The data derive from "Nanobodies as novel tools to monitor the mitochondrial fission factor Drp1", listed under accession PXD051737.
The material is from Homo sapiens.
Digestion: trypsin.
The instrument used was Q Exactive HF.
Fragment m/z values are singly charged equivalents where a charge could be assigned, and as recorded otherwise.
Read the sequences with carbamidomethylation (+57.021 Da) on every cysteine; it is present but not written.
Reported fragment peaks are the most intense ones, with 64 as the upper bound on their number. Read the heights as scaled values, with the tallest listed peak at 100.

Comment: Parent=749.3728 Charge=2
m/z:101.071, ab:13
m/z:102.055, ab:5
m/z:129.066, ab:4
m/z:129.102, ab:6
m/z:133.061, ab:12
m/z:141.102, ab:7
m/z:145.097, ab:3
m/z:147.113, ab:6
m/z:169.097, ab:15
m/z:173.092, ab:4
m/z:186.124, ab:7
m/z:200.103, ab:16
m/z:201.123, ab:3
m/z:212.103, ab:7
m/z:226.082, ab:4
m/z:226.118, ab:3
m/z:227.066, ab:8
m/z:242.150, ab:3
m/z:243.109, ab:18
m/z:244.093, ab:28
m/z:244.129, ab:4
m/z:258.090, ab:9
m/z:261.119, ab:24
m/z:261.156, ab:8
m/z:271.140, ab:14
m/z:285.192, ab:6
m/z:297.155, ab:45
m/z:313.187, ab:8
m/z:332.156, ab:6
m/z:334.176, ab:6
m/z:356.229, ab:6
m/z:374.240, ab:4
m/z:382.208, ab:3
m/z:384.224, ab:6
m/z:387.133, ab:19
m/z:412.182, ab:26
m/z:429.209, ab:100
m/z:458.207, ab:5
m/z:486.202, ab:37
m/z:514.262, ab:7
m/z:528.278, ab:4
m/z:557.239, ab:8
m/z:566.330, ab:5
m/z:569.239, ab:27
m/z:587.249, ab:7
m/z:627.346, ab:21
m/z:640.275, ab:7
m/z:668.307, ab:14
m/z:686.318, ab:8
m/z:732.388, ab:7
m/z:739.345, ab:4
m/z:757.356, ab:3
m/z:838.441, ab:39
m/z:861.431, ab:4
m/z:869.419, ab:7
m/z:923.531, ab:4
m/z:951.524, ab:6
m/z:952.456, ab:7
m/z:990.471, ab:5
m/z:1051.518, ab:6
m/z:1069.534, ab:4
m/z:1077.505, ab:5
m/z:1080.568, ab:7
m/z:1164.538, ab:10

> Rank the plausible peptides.
AGAIAPCEVTVPAQN, probability 99%

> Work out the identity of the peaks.
429.21 = y_4, 297.16 = internal-PAQ, 486.20 = internal-PCEV, 244.09 = y_2-NH3, 412.18 = y_4-NH3, 261.12 = y_2, 387.13 = internal-PCE, 243.11 = y_2-H2O, 200.10 = b_3, 101.07 = a_2, 133.06 = y_1, 313.19 = b_4, 686.32 = internal-PCEVTV, 952.46 = b_10-H2O, 587.25 = internal-PCEVT, 869.42 = b_9, 356.23 = a_5, 285.19 = a_4, 384.22 = b_5, 1051.52 = b_11-H2O, 332.16 = y_3, 102.06 = E immonium, 129.07 = b_2, 1069.53 = b_11, 528.28 = y_5, 242.15 = internal-GAI

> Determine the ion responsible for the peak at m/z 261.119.
The signal at m/z 261.119 is annotated y_2: the last 2 residues (QN), charge 1+.

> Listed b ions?
b2, b3, b4, b5, b9 and b11.

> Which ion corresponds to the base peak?
m/z 429.209 is due to y_4, that is, the last 4 residues (PAQN), charge 1+.

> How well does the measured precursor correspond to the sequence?
The mass error is +1.1 ppm, as the calculated m/z is 749.3719.